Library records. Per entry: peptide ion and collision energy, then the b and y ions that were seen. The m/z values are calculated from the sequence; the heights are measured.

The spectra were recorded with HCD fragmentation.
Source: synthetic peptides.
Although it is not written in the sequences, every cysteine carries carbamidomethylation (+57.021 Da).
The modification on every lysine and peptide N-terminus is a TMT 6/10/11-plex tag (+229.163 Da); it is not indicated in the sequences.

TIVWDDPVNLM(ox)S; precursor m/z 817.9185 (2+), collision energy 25
253.085	63	y2
366.169	23	y3
444.302	9	b2
480.212	22	y4
543.370	26	b3
676.333	11	y6
729.450	10	b4
791.360	5	y7
844.477	21	b5
959.504	100	b6
1056.556	8	b7
1155.625	63	b8
1269.668	42	b9
1382.752	39	b10

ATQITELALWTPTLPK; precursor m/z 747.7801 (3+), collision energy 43
237.168	4	y2^2
301.207	3	b1
376.276	17	y1
402.255	6	b2
473.328	100	y2
530.314	25	b3
586.413	10	y3
643.398	20	b4
687.460	6	y4
744.445	12	b5
784.513	22	y5
873.488	52	b6
986.572	19	b7
1057.609	24	b8
1170.693	6	b9

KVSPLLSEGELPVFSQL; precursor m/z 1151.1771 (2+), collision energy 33
260.160	6	y2
347.193	4	y3
494.261	6	y4
587.428	8	b1
656.916	10	b8^2
685.426	11	b9^2
686.497	8	b2
690.382	32	y6
749.948	100	b10^2
773.529	10	b3
803.466	4	y7
806.490	85	b11^2
855.016	10	b12^2
904.550	18	b13^2
978.085	5	b14^2
983.665	6	b5
1021.601	2	b15^2
1085.630	2	b16^2
1096.749	10	b6
1183.781	4	b7
1312.824	5	b8
1369.846	2	b9
1498.888	14	b10
1611.972	16	b11
1808.093	2	b13

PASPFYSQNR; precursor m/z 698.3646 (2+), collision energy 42
175.119	97	y1
289.162	19	y2
327.223	8	b1
398.260	77	b2
417.220	13	y3
456.222	1	y7^2
485.292	100	b3
504.252	19	y4
582.345	2	b4
667.316	9	y5
729.413	56	b5
814.384	5	y6
892.477	13	b6
911.437	29	y7
979.509	6	b7
998.469	12	y8
1069.506	10	y9
1107.567	2	b8

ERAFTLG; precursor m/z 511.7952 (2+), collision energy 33
189.123	62	y2
290.171	9	y3
359.213	16	b1
367.213	19	b4^2
417.737	100	b5^2
474.279	100	b6^2
515.314	8	b2
586.351	7	b3
664.378	16	y6
733.419	7	b4
834.467	22	b5

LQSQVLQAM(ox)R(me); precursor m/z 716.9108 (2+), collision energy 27
189.135	64	y1
336.170	6	y2
343.254	100	b1
407.207	6	y3
471.313	45	b2
535.266	10	y4
558.345	20	b3
686.403	30	b4
747.418	15	y6
785.472	52	b5
875.477	9	y7
898.556	37	b6
962.509	23	y8
1090.567	38	y9
1097.652	17	b8
1244.687	23	b9

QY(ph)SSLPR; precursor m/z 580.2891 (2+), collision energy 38
175.119	65	y1
272.172	100	y2
358.229	25	b1
385.256	11	y3
472.288	9	y4
559.320	6	y5
601.258	12	b2
688.290	10	b3
775.323	43	b4
802.349	12	y6
888.407	44	b5

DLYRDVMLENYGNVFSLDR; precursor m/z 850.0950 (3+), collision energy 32
175.119	4	y1
446.740	2	b5^2
637.330	1	y5
682.858	2	b9^2
739.879	2	b10^2
850.442	100	y7
906.943	2	b13^2
907.463	3	y8
1187.583	1	b18^2

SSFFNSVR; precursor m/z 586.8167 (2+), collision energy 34
175.119	100	y1
274.187	9	y2
317.202	19	b1
361.219	7	y3
404.234	14	b2
475.262	5	y4
551.303	46	b3
622.331	9	y5
698.371	34	b4
769.399	7	y6
812.414	30	b5
856.431	18	y7
899.446	38	b6
998.514	15	b7